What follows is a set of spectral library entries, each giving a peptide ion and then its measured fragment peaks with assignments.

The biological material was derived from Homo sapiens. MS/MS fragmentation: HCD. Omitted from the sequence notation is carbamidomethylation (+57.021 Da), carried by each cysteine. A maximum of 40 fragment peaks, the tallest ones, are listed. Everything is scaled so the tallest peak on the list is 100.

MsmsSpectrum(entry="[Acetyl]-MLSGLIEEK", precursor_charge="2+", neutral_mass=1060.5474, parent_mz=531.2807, masses=[888.503, 785.408, 775.417, 757.410, 688.387, 631.367, 544.277, 518.283, 431.197, 413.186, 405.199, 387.185, 374.173, 371.748, 371.228, 287.142, 276.155, 258.144, 253.140, 251.423, 251.103, 240.134, 223.885, 201.123, 187.144, 174.058, 173.128, 161.156, 155.118, 147.113, 146.063, 143.801, 136.075, 130.086, 129.102, 120.080], heights=[20, 13, 100, 5, 71, 12, 5, 29, 13, 19, 11, 22, 6, 3, 4, 43, 14, 13, 3, 3, 3, 12, 3, 24, 2, 17, 15, 2, 3, 6, 22, 2, 2, 2, 5, 4], assignment=["y8", "", "y7", "y7-H2O", "y6", "y5", "b5", "y4", "b4", "b4-H2O", "y3", "y3-H2O", "b3", "", "internal LSGL", "b2", "y2", "y2-H2O", "", "", "", "", "", "internal LS", "", "b1", "internal LS-CO", "", "", "y1", "a1", "", "", "y1-NH3", "y1-H2O", ""])
Confidence in the match: confident, 99%